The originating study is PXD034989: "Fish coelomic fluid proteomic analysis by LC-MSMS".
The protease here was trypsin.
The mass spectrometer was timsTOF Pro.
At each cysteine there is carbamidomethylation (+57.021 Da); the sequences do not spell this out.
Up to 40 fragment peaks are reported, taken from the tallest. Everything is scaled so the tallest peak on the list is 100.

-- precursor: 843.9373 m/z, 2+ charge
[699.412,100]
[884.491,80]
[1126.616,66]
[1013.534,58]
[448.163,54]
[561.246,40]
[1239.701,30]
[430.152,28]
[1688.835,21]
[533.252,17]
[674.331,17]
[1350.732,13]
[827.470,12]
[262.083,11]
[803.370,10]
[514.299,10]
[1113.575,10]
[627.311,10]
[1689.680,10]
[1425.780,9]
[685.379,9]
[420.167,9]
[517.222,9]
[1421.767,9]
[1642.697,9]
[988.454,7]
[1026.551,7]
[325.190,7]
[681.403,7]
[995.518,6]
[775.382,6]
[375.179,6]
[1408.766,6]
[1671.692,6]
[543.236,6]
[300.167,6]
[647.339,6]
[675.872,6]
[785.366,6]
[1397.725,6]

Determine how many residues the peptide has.
Peptide length = 14 residues.

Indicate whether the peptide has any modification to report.
No modifications to list.

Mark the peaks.
y6 699.412, y7 827.470, y8 884.491, y9 1013.534, y10 1126.616, y11 1239.701, y12 1425.780, b2 262.083, b3 448.163, b4 561.246, b5 674.331, b6 803.370, b8 988.454, y6-H2O 681.403, y9-H2O 995.518, b3-H2O 430.152, b4-H2O 543.236, b6-H2O 785.366, a3 420.167, a4 533.252, a6 775.382, internal-WL 300.167, internal-TWLI 514.299

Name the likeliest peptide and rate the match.
1) CTWLIEGQPNSILR (confidence 99%)

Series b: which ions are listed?
b2, b3, b4, b5, b6 and b8.

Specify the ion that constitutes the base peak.
The ion y6 accounts for m/z 699.412: the last 6 residues (PNSILR), charge 1+.

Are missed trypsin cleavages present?
Missed cleavages: none.